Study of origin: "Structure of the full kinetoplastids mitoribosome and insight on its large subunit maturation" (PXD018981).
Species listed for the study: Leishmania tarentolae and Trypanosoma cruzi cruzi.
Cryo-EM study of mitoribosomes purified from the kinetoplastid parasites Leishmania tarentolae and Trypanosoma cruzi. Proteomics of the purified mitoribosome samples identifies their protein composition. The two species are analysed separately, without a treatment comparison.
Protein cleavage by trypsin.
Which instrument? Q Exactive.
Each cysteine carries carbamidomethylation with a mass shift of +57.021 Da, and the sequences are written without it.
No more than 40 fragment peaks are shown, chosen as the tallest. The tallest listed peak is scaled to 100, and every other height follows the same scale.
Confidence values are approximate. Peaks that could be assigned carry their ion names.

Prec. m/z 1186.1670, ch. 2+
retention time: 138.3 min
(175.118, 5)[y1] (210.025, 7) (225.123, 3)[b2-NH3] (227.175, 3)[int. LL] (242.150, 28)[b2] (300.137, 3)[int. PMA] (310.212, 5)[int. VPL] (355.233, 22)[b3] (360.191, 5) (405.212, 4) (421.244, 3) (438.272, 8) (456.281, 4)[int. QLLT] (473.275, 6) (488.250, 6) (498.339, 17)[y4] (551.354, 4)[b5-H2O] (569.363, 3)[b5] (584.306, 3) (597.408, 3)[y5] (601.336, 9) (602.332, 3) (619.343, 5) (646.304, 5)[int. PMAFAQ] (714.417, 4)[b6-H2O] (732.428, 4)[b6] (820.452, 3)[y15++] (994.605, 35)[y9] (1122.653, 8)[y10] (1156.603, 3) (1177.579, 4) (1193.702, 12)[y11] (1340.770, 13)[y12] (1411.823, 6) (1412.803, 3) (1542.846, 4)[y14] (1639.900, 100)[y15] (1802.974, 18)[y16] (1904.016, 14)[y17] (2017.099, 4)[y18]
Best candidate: IQLLTYPMAFAQPQATVPLLR
ID confidence: confident
Modified residues: none | Elemental formula: C111H179N27O28S | Calculated monoisotopic mass: 2370.3134 Da | Matched intensity: 81% | Backbone bonds with an ion: 13 of 20 | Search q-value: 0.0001